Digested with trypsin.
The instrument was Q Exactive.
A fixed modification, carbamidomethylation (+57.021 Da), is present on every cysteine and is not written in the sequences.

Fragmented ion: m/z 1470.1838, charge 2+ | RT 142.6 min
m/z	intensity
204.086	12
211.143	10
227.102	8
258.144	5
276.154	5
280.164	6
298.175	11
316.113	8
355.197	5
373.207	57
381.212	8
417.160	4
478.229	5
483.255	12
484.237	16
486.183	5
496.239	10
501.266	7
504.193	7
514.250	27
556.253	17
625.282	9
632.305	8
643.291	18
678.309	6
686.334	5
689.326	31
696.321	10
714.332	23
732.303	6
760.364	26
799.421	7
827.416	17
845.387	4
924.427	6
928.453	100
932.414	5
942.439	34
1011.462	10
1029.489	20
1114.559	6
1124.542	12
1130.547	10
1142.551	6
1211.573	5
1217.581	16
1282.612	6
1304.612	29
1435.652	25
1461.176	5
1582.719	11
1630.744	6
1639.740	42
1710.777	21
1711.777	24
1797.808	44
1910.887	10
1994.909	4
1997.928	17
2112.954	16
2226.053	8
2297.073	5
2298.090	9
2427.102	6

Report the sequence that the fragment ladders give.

The 2+ precursor ion, m/z 1470.1838, has neutral mass 2938.353 Da.

y ions read from the C-terminal end; the starting point is water plus a proton (19.018):
y2 276.154: +257.136 = a gap consistent with A + W, or E + K, or R + T
y3 373.207: +97.053 = P
y4 501.266: +128.059 = Q
y5 632.305: +131.039 = M
y6 689.326: +57.021 = G
y7 760.364: +71.038 = A
y9 928.453: +168.089 = a gap consistent with A + P
y11 1130.547: +202.094 = a gap consistent with A + M, or T + T
y12 1217.581: +87.034 = S
y13 1304.612: +87.031 = S
y14 1435.652: +131.040 = M
y15 1582.719: +147.067 = F
y16 1639.740: +57.021 = G
y17 1710.777: +71.037 = A
y18 1797.808: +87.031 = S
y20 1997.928: +200.120 = a gap consistent with L/I + S, or T + V
y21 2112.954: +115.026 = D
y22 2226.053: +113.099 = L/I
y23 2297.073: +71.020 = A
From: last y ion; to: whole peptide (MH+); difference: 642.29 = a stretch of undetermined residues

b-ion series, N-terminus onward, starting at 1.007 (a proton):
b2 211.143: +210.136 = a gap consistent with L/I + P
b3 298.175: +87.032 = S
b5 514.250: +216.075 = a gap consistent with D + T, or E + S
b6 643.291: +129.041 = E
b7 714.332: +71.041 = A
b8 827.416: +113.084 = L/I
b9 942.439: +115.023 = D
b11 1142.551: +200.112 = a gap consistent with L/I + S, or T + V

The steps fix <gap 210.136>S<gap 216.075>EALD<gap 200.112>SAGFMSS<gap 202.094><gap 168.089>AGMQP<gap 257.136>, where a mass stands for residues that they leave open. Read L as L or I.

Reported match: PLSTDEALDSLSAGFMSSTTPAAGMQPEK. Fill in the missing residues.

The gap of 210.136 is PL, calculated 210.137.
The gap of 216.075 is TD, calculated 216.075.
The gap of 200.112 is SL, calculated 200.116.
The gap of 202.094 is TT, calculated 202.095.
The gap of 168.089 is PA, calculated 168.090.
The gap of 257.136 is EK, calculated 257.138.
Its calculated mass is 2938.358 Da, and the precursor gives 2938.353.

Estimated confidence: confident, 98%
Marked peaks: 211.143 b_2; 227.102 internal PE; 258.144 y_2-H2O; 276.154 y_2; 280.164 b_3-H2O; 298.175 b_3; 316.113 internal DEA; 355.197 y_3-H2O; 373.207 y_3; 381.212 b_4-H2O; 417.160 internal TDEA; 483.255 y_4-H2O; 484.237 y_4-NH3; 496.239 b_5-H2O; 501.266 y_4; 514.250 b_5; 556.253 internal PAAGMQ; 625.282 b_6-H2O; 632.305 y_5; 643.291 b_6; 686.334 a_7; 689.326 y_6; 696.321 b_7-H2O; 714.332 b_7; 760.364 y_7; 799.421 a_8; 827.416 b_8; 924.427 b_9-H2O; 928.453 y_9; 942.439 b_9; 1011.462 b_10-H2O; 1114.559 a_11; 1124.542 b_11-H2O; 1130.547 y_11; 1142.551 b_11; 1211.573 b_12-H2O; 1217.581 y_12; 1282.612 b_13-H2O; 1304.612 y_13; 1435.652 y_14; 1461.176 precursor-H2O++; 1582.719 y_15; 1639.740 y_16; 1710.777 y_17; 1711.777 y_17 M+1; 1797.808 y_18; 1997.928 y_20; 2112.954 y_21; 2226.053 y_22; 2297.073 y_23; 2298.090 y_23 M+1